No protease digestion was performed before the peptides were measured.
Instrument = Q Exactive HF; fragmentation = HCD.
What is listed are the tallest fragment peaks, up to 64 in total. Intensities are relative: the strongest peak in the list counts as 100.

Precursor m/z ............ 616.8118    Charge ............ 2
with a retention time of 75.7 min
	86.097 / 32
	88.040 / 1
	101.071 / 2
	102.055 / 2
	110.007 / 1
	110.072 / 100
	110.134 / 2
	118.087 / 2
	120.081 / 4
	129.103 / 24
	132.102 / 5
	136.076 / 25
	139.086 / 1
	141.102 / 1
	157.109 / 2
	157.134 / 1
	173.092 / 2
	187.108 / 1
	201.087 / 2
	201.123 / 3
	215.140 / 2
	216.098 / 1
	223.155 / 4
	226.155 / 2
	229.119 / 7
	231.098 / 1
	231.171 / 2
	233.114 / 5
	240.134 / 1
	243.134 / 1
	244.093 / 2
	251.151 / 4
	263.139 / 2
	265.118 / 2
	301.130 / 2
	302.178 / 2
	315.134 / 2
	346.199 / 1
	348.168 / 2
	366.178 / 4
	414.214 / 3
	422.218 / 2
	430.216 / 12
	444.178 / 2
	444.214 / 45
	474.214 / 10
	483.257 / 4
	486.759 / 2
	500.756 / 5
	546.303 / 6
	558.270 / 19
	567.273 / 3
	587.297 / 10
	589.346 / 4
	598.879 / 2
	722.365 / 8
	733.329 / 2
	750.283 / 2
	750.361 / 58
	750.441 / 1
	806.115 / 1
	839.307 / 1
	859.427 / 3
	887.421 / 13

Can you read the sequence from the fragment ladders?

Precursor m/z = 616.8118, charge = 2+, neutral mass = 1231.609 Da.

y series, C-terminal residue first, counted from water plus a proton (19.018):
y1 118.087: +99.069 = V
y2 233.114: +115.027 = D
y3 346.199: +113.085 = L/I
y4 483.257: +137.058 = H
End of the y ladder to MH+: 749.36 = a gap, left open

b ions: N-terminus first, starting mass one proton (1.007):
b? 474.214: +473.207 = a gap, left open
b? 587.297: +113.083 = L/I
b? 750.361: +163.064 = Y
b? 887.421: +137.060 = H
Between the last b ion and the whole peptide (MH+ - H2O): 327.18 = a gap, left open

Together the steps give (473.207 Da)LYHLDV, with each open stretch written as its mass. Read L as L or I.

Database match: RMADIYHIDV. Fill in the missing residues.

473.207 Da is RMAD, whose residues add up to 473.206.
The whole peptide comes to 1231.602 Da, against 1231.609 measured.

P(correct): 0.99
Peak annotations: 86.097 -> imm. L/I; 88.040 -> imm. D; 110.072 -> imm. H; 118.087 -> y1; 136.076 -> imm. Y; 201.123 -> internal-DI-28; 223.155 -> internal-HI-28; 229.119 -> internal-DI; 233.114 -> y2; 251.151 -> internal-HI; 301.130 -> internal-YH; 346.199 -> y3; 366.178 -> internal-HID; 414.214 -> internal-IYH; 444.214 -> b7^2; 474.214 -> b4; 483.257 -> y4; 500.756 -> b8^2; 558.270 -> b9^2; 587.297 -> b5; 722.365 -> a6; 733.329 -> b6-17; 750.361 -> b6; 859.427 -> a7; 887.421 -> b7